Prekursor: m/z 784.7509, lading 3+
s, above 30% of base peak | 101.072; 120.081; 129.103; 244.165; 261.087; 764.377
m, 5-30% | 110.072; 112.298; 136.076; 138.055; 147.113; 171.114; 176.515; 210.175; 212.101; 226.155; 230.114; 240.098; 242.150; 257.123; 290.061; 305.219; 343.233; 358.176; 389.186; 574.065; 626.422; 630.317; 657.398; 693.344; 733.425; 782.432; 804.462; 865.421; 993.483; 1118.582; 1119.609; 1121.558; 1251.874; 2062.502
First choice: M(+15.99)RFELATQQLGASVAATAFVPK - probable
PTMs: oxidation on M1
Intensity explained: 59%
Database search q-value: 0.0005
Protein: Periplasmic chaperone PpiD (H16_A1499, Q0KBJ0)
Precursor neutral mass: 2351.231 Da
Order not shown by the fragments: M1-L5, Q9-V14, A16-F19
Labelled peaks:
101.072 immonium Q
120.081 immonium F
129.103 y1-H2O
147.113 y1
171.114 internal-LG
212.101 internal-TQ-H2O
226.155 y2-H2O
230.114 internal-TQ
242.150 internal-QL
244.165 y2
257.123 internal-QQ
343.233 y3
693.344 b5
733.425 y7
764.377 b6
804.462 y8
865.421 b7
993.483 b8

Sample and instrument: Material from Cupriavidus necator H16 was analysed. Sample details: strain: Re2058/pCB113 (derived from H16); material: promoter pull-down eluate from crude protein extract; medium: mineral salts medium with canola oil and urea; treatment: promoter DNA pull-down. Digestion enzyme: trypsin. For these measurements the instrument was Q Exactive HF. Where isotope peaks gave a fragment's charge, it was converted to its singly charged m/z.